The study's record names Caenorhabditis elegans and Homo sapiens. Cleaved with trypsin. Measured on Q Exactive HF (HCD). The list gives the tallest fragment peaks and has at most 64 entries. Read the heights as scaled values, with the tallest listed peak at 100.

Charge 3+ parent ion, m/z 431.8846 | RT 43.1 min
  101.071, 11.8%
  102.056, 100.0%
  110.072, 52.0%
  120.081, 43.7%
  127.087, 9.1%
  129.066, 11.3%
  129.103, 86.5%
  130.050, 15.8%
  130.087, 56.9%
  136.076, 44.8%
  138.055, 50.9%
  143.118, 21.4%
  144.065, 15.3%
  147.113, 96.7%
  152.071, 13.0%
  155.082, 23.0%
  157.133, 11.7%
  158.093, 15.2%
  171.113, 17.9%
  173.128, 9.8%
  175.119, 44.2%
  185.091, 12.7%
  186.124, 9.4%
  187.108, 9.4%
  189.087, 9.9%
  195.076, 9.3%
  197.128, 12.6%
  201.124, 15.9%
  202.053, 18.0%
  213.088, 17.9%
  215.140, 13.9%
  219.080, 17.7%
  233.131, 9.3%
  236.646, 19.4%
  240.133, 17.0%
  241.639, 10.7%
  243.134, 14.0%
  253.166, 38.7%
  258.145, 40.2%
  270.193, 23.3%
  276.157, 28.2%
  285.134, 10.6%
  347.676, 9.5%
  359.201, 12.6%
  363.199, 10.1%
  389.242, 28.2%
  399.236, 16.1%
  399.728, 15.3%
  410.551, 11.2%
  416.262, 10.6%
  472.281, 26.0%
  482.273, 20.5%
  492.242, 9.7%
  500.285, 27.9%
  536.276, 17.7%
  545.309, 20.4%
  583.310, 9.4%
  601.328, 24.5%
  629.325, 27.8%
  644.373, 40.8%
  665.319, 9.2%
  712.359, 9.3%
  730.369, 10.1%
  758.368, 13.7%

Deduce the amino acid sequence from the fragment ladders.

Precursor m/z = 431.8846, charge = 3+, neutral mass = 1292.632 Da.

Here is the y series, read from the C-terminus and starting from water plus a proton (19.018):
y1 147.113: +128.095 = K
y2 276.157: +129.044 = E
y3 389.242: +113.085 = L/I
y4 536.276: +147.034 = M(+15.99)
y5 665.319: +129.043 = E
What remains between the final y ion and the whole peptide (MH+)? 628.32 = a gap that this step does not resolve

Start at 1.007 (a proton) and follow the b series from the N-terminus:
b2 270.193: +269.186 = a gap that could be L/I + R
b3 399.236: +129.043 = E
b4 500.285: +101.049 = T
b5 629.325: +129.040 = E
b6 758.368: +129.043 = E

Together the steps give (269.186 Da)ETEEM(ox)LEK, with each open stretch written as its mass. L is written for L/I.

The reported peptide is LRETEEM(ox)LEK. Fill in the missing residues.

269.186 = LR (calculated 269.185)
The peptide's calculated mass is 1292.628 Da.

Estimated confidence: near certain, 99%
Interpreted peaks: immonium E at 102.056, y1 at 147.113, y1-H2O at 129.103, y1-NH3 at 130.087, y2-H2O at 258.145, b2-NH3 at 253.166, y2 at 276.157, y3 at 389.242, b4 at 500.285, b5 at 629.325, y4-CH4SO at 472.281, a5 at 601.328, b2 at 270.193, b4-H2O at 482.273, y4 at 536.276, b3 at 399.236, b6 at 758.368, parent-CH4SO+++ at 410.551, b4-H2O++ at 241.639, y5 at 665.319, b2-NH3++ at 127.087